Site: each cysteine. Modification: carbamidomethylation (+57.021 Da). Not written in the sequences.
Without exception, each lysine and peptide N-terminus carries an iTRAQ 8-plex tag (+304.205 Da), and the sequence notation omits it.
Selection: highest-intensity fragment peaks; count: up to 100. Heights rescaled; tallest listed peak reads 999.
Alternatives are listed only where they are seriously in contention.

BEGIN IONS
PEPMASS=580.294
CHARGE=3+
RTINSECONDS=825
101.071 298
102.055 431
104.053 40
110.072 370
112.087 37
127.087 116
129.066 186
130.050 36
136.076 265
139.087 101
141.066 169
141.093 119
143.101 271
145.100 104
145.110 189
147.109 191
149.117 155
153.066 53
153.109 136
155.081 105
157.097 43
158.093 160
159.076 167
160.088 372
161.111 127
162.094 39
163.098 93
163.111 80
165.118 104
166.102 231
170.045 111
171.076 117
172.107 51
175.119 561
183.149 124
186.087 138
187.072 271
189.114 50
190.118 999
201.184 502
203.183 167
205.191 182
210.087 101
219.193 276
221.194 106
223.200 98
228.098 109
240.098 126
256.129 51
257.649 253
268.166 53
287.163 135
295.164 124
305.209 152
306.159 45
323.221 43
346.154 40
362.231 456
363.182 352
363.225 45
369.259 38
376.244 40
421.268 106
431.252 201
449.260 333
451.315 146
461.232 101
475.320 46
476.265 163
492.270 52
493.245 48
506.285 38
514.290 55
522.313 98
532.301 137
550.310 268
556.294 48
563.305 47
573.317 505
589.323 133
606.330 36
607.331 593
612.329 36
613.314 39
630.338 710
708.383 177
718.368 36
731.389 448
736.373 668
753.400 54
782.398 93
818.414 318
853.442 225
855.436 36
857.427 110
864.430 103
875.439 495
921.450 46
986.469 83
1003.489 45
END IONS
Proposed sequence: GSTGEQGSTGPLGMR [0.99]
Formula: C63[13C]7H119N22[15N]O26S | Measured neutral mass: 1737.860 Da | Order not shown by the fragments: none
Ion assignments: 101.071 = imm Q, 102.055 = imm E, 104.053 = imm M, 112.087 = imm R-17, 127.087 = int. GP-28, 141.066 = int. TG-18, 155.081 = int. GP, 158.093 = y1-17, 159.076 = int. TG, 175.119 = y1, 186.087 = int. QG, 187.072 = int. GE, 256.129 = int. TGP, 268.166 = int. GPL, 287.163 = y5^2, 305.209 = tag ion, 306.159 = y2, 346.154 = y3-17, 362.231 = b1, 363.182 = y3, 421.268 = a2, 431.252 = b2-18, 449.260 = b2, 476.265 = y4, 493.245 = y10-18^2, 522.313 = a3, 532.301 = b3-18, 550.310 = b3, 556.294 = y5-17, 573.317 = y5, 589.323 = b4-18, 607.331 = b4, 613.314 = y6-17, 630.338 = y6, 708.383 = a5, 718.368 = b5-18, 731.389 = y7, 736.373 = b5, 818.414 = y8, 857.427 = y9-18, 864.430 = b6, 875.439 = y9, 921.450 = b7, 986.469 = y10-17, 1003.489 = y10

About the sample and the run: Peptides were produced with trypsin as the protease. Data acquired on Q Exactive.